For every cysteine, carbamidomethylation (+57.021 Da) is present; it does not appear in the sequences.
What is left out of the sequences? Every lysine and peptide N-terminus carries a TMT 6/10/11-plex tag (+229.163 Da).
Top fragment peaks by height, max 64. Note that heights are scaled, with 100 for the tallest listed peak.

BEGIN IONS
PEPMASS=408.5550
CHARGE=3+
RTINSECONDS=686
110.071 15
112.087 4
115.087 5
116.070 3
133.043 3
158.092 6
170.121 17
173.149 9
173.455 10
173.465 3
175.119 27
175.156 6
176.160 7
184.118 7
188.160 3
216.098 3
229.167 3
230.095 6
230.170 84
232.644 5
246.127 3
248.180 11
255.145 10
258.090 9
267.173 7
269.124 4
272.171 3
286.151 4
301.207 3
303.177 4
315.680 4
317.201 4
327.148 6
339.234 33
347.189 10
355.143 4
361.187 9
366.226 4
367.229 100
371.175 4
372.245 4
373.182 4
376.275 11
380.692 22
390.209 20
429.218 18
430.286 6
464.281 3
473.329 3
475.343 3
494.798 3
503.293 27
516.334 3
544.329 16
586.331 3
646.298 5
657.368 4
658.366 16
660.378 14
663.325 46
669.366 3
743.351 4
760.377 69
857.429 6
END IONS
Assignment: HPPCLSQR (firm, 99%)
Chemical formula: C49[13C]4H87N16[15N]O14S
Calculated mass: 1222.6444 Da
Precursor error: -1.0 ppm
Matched intensity: 71%
Precursor neutral mass: 1222.643 Da
Fragment matches: {"imm. H": 110.07, "imm. R-NH3": 112.09, "imm. C(cam)": 133.04, "y(1)-NH3": 158.09, "y(1)": 175.12, "b(1)^2": 184.12, "internal-SQ": 216.10, "internal-PC-CO": 230.10, "tag ion": 230.17, "b(2)^2": 232.64, "internal-PC": 258.09, "y(2)-NH3": 286.15, "y(2)": 303.18, "a(1)": 339.23, "internal-PPC": 355.14, "b(4)^2": 361.19, "b(1)": 367.23, "internal-PCL": 371.18, "y(3)-NH3": 373.18, "y(6)^2": 380.69, "y(3)": 390.21, "y(7)^2": 429.22, "b(2)": 464.28, "y(4)": 503.29, "y(5)-NH3": 646.30, "y(5)": 663.33, "y(6)-NH3": 743.35, "y(6)": 760.38, "y(7)": 857.43}

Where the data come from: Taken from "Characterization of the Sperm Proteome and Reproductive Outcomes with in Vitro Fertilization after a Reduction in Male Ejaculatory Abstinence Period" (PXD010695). organism=Homo sapiens. Experimental condition: material: sperm from semen; clinical group: normal. The proteins were cleaved with trypsin. The instrument was Orbitrap Fusion, and the fragmentation method was HCD.